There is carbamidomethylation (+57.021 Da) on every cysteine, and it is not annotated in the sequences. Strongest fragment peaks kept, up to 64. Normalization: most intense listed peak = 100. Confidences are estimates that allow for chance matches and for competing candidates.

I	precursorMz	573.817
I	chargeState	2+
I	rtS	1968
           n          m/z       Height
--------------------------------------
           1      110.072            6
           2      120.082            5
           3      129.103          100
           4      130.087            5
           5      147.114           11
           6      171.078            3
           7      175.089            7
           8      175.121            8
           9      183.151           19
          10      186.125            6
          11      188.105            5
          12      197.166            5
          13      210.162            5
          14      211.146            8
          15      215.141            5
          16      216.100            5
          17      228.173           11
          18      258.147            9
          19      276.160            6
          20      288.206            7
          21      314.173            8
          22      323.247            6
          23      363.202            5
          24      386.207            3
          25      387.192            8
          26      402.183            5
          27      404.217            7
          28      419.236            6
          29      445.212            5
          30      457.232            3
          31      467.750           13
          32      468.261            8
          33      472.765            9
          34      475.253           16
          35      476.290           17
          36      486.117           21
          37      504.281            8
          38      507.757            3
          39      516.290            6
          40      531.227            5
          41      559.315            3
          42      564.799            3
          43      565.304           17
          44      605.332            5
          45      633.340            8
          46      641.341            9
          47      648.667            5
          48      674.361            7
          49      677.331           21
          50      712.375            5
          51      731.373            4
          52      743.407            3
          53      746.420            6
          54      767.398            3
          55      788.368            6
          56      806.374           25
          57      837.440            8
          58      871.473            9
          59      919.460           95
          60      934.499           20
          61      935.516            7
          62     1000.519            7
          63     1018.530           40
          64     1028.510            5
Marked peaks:
129.103,y1-H2O
919.460,y7
1018.530,y8
806.374,y6
677.331,y5
565.304,precursor-NH3^2
147.114,y1
228.173,b2
258.147,y2-H2O
871.473,b7
211.146,b2-NH3
387.192,y3-NH3
404.217,y3
1000.519,b8
788.368,y6-H2O
276.160,y2
323.247,b3-H2O
531.227,internal-ECLQ
130.087,y1-NH3
210.162,b2-H2O
402.183,internal-CLQ
363.202,b6-H2O^2
386.207,y3-H2O
743.407,b6
Possible identities: {"KVLECLQQ[Deamidated]K": 0.99}
PTMs: deamidation on Q8; Share of listed intensity explained: 58%; Backbone bonds with an ion: 7 of 8; Protein: Regulator of telomere elongation helicase 1 (RTEL1, Q9NZ71); Position in protein: 27-35; Observed mass: 1145.619 Da

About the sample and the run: The sample under study is from Homo sapiens. Fragmentation was carried out by HCD.